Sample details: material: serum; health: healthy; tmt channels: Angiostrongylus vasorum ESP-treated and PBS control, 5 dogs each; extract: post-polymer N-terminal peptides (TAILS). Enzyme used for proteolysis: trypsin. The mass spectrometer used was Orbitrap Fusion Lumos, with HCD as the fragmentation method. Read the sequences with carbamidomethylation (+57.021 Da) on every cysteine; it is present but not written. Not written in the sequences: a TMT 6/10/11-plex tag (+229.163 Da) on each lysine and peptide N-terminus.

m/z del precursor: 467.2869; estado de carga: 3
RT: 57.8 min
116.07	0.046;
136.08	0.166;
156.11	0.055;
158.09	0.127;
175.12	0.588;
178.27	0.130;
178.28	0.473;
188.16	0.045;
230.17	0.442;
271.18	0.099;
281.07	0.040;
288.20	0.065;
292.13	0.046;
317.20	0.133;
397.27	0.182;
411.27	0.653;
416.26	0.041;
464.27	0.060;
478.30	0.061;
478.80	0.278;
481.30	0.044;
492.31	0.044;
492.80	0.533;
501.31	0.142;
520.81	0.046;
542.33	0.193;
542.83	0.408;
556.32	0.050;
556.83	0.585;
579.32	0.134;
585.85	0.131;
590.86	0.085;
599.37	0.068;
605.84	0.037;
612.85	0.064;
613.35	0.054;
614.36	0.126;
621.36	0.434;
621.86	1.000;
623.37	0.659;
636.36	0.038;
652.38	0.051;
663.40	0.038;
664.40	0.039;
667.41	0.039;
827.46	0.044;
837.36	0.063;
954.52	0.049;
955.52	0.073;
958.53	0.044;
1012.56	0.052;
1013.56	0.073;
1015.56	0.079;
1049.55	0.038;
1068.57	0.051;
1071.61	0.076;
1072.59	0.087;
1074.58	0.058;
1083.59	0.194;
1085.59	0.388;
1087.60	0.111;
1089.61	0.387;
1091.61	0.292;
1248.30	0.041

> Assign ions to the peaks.
ion	m/z
Imm-Y	136.08
y1-17	158.09
y1	175.12
whole tag	230.17
y2-17	271.18
y2	288.20
b1	317.20
b3^2+	411.27
y3	416.26
b2	464.27
b4^2+	492.80
y6^2+	542.33
b5^2+	556.83
y4	579.32

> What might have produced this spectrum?
SFKYQIR - 0.99

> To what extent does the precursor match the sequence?
The calculated m/z is 467.2869, so the error is 0.0 ppm.

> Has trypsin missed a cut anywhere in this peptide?
The number of missed sites is 1: after K3.

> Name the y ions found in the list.
y1, y2, y3, y4 and y6.

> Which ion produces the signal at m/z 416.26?
Ion y3 is the peak at m/z 416.26: the last 3 residues (QIR), charge 1+.